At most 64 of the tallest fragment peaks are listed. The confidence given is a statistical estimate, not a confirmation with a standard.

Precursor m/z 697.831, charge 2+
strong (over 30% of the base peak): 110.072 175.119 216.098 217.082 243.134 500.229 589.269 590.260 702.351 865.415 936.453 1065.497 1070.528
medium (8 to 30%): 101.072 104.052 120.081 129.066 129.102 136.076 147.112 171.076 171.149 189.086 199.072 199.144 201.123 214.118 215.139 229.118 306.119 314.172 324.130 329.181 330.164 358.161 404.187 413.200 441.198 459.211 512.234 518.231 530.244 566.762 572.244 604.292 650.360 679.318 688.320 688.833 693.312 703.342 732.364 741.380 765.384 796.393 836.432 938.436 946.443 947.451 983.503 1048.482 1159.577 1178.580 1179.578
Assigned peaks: 136.076 imm(Y); 175.119 y1; 189.086 a2; 199.072 b2-H2O; 201.123 internal N[+0.9840]L-CO; 215.139 internal LE-CO; 217.082 b2; 229.118 internal N[+0.9840]L; 243.134 internal LE; 314.172 internal LEA; 330.164 b3; 358.161 internal N[+0.9840]LE; 404.187 y3; 441.198 b4-H2O; 459.211 b4; 512.234 b5-H2O; 518.231 y4; 530.244 b5; 572.244 y5-NH3; 589.269 y5; 688.833 parent-H2O++; 693.312 b6; 702.351 y6; 865.415 y7; 936.453 y8; 1065.497 y9; 1178.580 y10; 1179.578 y10 isotope
Sequence: TN[+0.9840]LEAYIANNDR [0.95]
Chemical formula: C58H91N17O23
Theoretical neutral mass: 1393.6474 Da

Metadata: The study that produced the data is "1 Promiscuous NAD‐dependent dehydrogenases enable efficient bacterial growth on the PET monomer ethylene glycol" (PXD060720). Source organism: Paracoccus denitrificans SD1. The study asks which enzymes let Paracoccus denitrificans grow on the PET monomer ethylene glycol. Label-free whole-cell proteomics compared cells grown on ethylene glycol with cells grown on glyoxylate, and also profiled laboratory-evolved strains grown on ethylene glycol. The sample: material: cells. Protease: trypsin. MS2 spectra: HCD, acquired on Orbitrap Exploris 480.